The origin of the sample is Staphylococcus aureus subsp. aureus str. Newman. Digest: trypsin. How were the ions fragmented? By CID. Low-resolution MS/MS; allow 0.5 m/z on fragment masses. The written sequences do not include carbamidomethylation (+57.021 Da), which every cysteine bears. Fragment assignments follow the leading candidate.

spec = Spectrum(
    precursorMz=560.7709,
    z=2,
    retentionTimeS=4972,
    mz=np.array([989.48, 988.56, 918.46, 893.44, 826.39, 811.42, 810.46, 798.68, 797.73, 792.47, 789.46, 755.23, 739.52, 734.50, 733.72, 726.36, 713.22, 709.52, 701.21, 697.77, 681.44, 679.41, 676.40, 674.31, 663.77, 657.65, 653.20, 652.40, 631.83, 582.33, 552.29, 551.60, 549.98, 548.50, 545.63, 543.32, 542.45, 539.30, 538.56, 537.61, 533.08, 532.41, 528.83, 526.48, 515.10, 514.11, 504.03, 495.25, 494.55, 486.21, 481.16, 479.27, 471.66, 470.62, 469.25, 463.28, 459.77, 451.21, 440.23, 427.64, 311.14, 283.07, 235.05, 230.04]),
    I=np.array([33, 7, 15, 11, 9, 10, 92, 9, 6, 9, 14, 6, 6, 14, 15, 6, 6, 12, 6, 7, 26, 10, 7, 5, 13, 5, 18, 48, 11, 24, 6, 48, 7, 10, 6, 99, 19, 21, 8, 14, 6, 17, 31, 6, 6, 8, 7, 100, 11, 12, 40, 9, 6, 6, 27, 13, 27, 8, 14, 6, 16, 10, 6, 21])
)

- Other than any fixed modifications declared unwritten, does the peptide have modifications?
  Yes, it has oxidation on M2.

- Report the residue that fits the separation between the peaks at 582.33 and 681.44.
  Taking the difference yields 99.11, in agreement with valine (V), residue mass 99.07.

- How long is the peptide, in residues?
  Residues: 9.

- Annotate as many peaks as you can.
  283.07 is a2; 311.14 is b2; 440.23 is b3; 451.21 is y4-H2O; 459.77 is b7++; 469.25 is y4; 479.27 is y8++; 495.25 is b8++; 539.30 is b4; 551.60 is precursor-H2O++; 582.33 is y5; 652.40 is b5; 681.44 is y6; 789.46 is b6; 792.47 is y7-H2O; 810.46 is y7; 811.42 is y7 isotope; 918.46 is b7; 989.48 is b8

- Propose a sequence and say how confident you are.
    YM(ox)EVIHEAI - 0.99

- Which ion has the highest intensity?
  Ion: b8++. m/z: 495.25. Corresponds to the first 8 residues (YMEVIHEA), charge 2+.

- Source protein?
  Aminotransferase, class V (NWMN_1616, A0A0H3K8Z8), residues 378 to 386.

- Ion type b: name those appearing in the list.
  b2, b3, b4, b5, b6, b7 and b8.